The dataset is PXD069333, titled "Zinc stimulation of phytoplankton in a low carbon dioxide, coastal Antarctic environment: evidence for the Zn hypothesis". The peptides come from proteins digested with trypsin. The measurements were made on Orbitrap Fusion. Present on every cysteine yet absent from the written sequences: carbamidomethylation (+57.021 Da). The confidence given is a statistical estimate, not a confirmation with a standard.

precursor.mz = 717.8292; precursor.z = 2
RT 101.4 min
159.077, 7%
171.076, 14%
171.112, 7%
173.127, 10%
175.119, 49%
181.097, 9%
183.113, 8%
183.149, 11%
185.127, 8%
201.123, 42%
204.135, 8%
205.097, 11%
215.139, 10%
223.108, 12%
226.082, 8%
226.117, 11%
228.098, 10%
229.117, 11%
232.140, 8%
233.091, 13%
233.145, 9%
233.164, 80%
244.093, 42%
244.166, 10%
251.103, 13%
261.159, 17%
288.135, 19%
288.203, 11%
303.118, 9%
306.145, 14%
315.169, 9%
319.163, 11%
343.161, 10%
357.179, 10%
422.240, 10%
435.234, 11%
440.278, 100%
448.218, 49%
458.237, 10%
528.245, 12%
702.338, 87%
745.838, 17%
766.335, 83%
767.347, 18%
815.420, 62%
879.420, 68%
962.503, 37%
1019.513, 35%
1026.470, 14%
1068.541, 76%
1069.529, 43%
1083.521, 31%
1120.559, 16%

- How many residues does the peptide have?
  Number of residues: 12.

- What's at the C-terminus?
  That is arginine (R).

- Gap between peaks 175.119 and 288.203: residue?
  The distance between the peaks is 113.084, which fits the residue mass of leucine or isoleucine (L/I), 113.084.

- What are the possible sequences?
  {"YSTGFISEDM(+15.99)IR": "99%"}

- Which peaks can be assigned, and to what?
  {"175.119": "y1", "288.203": "y2", "435.234": "y3", "766.335": "y6", "879.420": "y7", "1083.521": "y9", "251.103": "b2", "702.338": "y6-CH4SO", "815.420": "y7-CH4SO", "1019.513": "y9-CH4SO", "1120.559": "y10-CH4SO", "233.091": "b2-H2O", "223.108": "a2", "288.135": "internal TGF-H2O", "306.145": "internal TGF"}

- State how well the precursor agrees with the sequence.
  Theoretical m/z 717.8321; mass error -4.1 ppm.

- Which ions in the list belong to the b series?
  b2.

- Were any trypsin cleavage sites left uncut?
  The peptide contains none.